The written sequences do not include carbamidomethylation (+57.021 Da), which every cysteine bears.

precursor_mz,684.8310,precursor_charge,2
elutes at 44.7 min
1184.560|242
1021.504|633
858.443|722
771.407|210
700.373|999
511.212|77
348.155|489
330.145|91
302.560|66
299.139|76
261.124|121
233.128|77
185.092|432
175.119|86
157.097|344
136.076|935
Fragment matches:
y1+ 175.119
y7+ 700.373
y8+ 771.407
y9+ 858.443
y10+ 1021.504
y11+ 1184.560
b2+ 185.092
b3+ 348.155
b4+ 511.212
b3-H2O+ 330.145
a2+ 157.097
internal PY-CO 233.128
internal PY 261.124
immonium Y 136.076
First choice: SPYYSAPVGNGTR
Assignment confidence: 0.99
Modifications: none; Formula: C60H89N17O20; Calculated mass: 1367.6470 Da; Mass error: +0.3 ppm; Explained intensity: 97%; Cleavages seen: 6 of 12; Precursor neutral mass: 1367.647 Da

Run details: Biological source: Microbacterium sp. Conditions of this sample: strain: Viu2A. Proteins were cut into peptides with trypsin. Instrument = Q Exactive HF.